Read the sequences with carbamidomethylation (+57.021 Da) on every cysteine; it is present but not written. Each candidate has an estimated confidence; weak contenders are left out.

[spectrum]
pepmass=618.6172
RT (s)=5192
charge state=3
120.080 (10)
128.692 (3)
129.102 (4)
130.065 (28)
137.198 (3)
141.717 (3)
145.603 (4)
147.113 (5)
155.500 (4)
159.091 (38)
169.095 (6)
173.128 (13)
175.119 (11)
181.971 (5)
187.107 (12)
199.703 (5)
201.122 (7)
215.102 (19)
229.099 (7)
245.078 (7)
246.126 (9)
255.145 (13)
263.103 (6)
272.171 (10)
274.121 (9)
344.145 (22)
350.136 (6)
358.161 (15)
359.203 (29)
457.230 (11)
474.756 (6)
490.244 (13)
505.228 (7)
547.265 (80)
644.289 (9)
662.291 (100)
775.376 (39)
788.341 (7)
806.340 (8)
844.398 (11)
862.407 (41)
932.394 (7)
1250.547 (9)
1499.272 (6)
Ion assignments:
mz,ion
175.119,y1 +R
272.171,y2 +P
359.203,y3 +S
490.244,y4 +M
547.265,y5 +G
662.291,y6 +D
775.376,y7 +L
862.407,y8 +S
1250.547,y11 +DSW
215.102,b2 +VD
344.145,b3 +E
457.230,b4 +L
255.145,y2-NH3
844.398,y8-H2O
788.341,b7-H2O
187.107,a2
173.128,int SL-CO
201.122,int SL
245.078,int DE
263.103,int FD
274.121,int SW
350.136,int FDS
358.161,int DEL
505.228,int DELF
120.080,immonium F
159.091,immonium W
Suggested sequence: VDELFDSWSLDGMSPR (confidence 99%)
Elemental formula: C81H120N20O28S | Precursor error: -0.2 ppm | Explained intensity: 81% | Cleavages seen: 12 of 15 | From protein: VWFD domain-containing protein (A0A0K2V7A9) | Position in protein: 264-279 | Taxon: Lepeophtheirus salmonis | Observed mass: 1852.830 Da

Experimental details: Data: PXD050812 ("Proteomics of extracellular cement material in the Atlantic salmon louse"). The sample comes from Lepeophtheirus salmonis. Conditions of this sample: material: cement (egg string material); time: adult female; extract: SDS-PAGE gel band at 100 kDa. Digest: trypsin. Instrument = Orbitrap Eclipse; fragmentation = HCD.